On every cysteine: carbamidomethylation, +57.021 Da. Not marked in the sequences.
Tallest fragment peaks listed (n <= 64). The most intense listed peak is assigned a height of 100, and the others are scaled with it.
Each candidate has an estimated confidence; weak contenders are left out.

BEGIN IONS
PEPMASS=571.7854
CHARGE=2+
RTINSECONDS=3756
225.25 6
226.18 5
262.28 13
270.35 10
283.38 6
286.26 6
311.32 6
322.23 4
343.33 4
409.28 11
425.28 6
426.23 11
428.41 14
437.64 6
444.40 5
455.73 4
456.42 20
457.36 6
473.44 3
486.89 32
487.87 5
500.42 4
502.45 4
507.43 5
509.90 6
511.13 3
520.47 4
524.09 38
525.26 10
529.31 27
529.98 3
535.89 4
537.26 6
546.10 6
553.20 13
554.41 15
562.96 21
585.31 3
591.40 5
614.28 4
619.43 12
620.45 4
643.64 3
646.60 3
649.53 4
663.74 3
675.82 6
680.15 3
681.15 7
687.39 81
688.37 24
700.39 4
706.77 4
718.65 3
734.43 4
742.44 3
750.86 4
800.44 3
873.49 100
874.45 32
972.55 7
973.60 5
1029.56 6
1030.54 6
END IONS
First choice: LGVWYN[Deamidated]SFR
Match confidence: 99%
Modifications: deamidation on N6; Chemical formula: C55H75N13O14; Matched intensity: 57%; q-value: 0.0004; Protein: Peroxiredoxin-like 2A (Prxl2a, Q9CYH2); Residues: 145-153; Organism: Mus musculus; Order not shown by the fragments: F8-R9
Peak identities: {"270.35": "b3", "322.23": "y2", "409.28": "y3", "428.41": "y6-H2O++ or a4", "456.42": "b4", "457.36": "b4 isotope", "486.89": "y7++", "562.96": "parent-H2O++", "591.40": "a5", "619.43": "b5", "620.45": "b5 isotope", "687.39": "y5", "688.37": "y5 isotope", "734.43": "b6", "873.49": "y6", "874.45": "y6 isotope", "972.55": "y7", "973.60": "y7 isotope", "1029.56": "y8"}

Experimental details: The sample analysed here came from Mus musculus. Sample conditions: run type: fraction series; material: brain; extract: whole proteome, in-gel tryptic digest; fraction: 11. The peptides result from digestion with trypsin. Measured on LTQ Orbitrap (CID). Fragments were measured at unit resolution, so match them within 0.5 m/z.